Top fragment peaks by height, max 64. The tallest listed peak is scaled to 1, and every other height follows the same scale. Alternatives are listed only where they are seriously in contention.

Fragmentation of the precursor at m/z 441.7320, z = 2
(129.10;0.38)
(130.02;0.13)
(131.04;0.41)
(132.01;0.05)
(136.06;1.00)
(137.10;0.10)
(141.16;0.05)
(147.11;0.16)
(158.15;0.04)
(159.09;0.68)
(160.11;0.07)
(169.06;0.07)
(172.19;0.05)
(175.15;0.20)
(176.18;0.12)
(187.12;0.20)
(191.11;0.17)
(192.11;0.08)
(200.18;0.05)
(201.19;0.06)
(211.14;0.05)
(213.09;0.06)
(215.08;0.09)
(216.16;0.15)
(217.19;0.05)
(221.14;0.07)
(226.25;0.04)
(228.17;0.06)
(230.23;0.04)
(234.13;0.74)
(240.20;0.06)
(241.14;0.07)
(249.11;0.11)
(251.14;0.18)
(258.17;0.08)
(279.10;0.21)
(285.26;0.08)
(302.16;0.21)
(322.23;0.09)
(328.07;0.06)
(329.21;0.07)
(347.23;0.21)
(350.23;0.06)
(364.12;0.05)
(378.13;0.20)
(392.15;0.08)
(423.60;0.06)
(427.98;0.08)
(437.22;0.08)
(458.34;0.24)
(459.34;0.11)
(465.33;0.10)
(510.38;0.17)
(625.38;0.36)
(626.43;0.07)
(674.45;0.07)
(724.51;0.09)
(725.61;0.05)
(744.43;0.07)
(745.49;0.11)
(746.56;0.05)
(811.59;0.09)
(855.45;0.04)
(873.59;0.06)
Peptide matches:
1) ASVDYISK (confidence 99%)
Modifications: none; Formula: C39H63N9O14; Bond coverage: 6 of 7; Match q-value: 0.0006; Species: Fusarium oxysporum
Ion assignments: 129.10 [y1-H2O]; 131.04 [a2]; 136.06 [imm(Y)]; 141.16 [b2-H2O]; 147.11 [y1]; 159.09 [b2]; 216.16 [y2-H2O]; 230.23 [a3]; 234.13 [y2]; 240.20 [b3-H2O]; 258.17 [b3]; 329.21 [y3-H2O]; 347.23 [y3]; 510.38 [y4]; 625.38 [y5]; 626.43 [y5 M+1]; 724.51 [y6]; 725.61 [y6 M+1]

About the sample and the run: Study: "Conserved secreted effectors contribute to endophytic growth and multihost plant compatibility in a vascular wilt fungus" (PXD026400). The sample material stems from Fusarium oxysporum f. sp. lycopersici 4287. Experimental condition: strain: 4287; extract: secreted proteins, 3 kDa cutoff concentrate, in-gel trypsin digest. The protease used was trypsin. MS instrument: LTQ Orbitrap Elite. MS2 resolution: low (0.5 m/z tolerance).